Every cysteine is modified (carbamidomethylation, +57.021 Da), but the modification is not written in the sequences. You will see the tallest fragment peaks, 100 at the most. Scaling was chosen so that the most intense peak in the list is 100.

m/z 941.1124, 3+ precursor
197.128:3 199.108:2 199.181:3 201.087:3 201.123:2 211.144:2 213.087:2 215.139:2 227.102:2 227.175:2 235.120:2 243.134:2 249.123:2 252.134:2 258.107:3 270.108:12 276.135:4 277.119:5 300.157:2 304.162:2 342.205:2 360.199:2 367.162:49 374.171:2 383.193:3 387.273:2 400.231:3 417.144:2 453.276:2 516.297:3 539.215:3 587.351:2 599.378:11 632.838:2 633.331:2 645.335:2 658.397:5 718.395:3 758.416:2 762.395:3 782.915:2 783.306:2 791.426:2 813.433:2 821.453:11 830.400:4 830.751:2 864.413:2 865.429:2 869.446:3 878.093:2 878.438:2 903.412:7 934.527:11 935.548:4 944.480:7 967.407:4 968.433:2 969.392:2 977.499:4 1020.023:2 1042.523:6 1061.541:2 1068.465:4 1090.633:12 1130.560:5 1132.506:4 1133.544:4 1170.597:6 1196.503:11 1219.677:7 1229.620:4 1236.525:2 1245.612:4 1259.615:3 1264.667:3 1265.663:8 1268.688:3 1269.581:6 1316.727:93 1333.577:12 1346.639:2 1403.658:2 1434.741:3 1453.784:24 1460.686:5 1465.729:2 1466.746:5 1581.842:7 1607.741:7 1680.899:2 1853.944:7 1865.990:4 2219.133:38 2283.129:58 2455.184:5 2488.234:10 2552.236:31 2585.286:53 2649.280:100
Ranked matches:
* GDPPGDPM[+15.9949]GDWVQHPEGVLYAAELVR | 99%
Molecular formula: C125H185N33O40S
Calculated mass: 2820.3177 Da
Explained intensity: 70%
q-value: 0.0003
Protein: Methylenetetrahydrofolate reductase (metF, A0ABY3Z870)
Organism: Streptomyces rimosus
Residues the ladder does not order: G1-D2, G5-D6, P7-M8, G9-W11, G17-L19, A22-E23, L24-R26
Fragment matches:
m/z 387.273: y3
m/z 587.351: y5
m/z 658.397: y6
m/z 821.453: y7
m/z 1090.633: y10
m/z 1219.677: y11
m/z 1316.727: y12
m/z 1453.784: y13
m/z 1581.842: y14
m/z 791.426: y14++
m/z 1680.899: y15
m/z 1020.023: y18++
m/z 2283.129: y20
m/z 2455.184: y22
m/z 2552.236: y23
m/z 2649.280: y24
m/z 270.108: b3
m/z 367.162: b4
m/z 539.215: b6
m/z 783.306: b8
m/z 718.395: y13-H2O++
m/z 782.915: y14-NH3++
m/z 2219.133: y20-CH4SO
m/z 1133.544: y20-NH3++
m/z 2488.234: y23-CH4SO
m/z 2585.286: y24-CH4SO
m/z 199.108: PE-CO internal
m/z 201.087: AE internal
m/z 213.087: DP internal
m/z 215.139: EL-CO internal
m/z 227.102: PE internal
m/z 235.120: HP internal
m/z 243.134: EL internal
m/z 252.134: PPG internal
m/z 342.205: ELV internal
m/z 383.193: PEGV internal
m/z 417.144: GDPM[+15.9949] internal

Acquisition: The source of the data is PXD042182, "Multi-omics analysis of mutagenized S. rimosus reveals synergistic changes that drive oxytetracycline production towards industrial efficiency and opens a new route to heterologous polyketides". The material is from Streptomyces rimosus subsp. rimosus. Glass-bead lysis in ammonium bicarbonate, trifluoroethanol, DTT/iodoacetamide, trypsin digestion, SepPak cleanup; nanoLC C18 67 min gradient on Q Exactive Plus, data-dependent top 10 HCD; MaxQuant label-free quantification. Recorded for this sample: material: cells. For digestion, trypsin was used. Processing: isotope clusters collapsed and converted to charge 1; other peaks left as measured.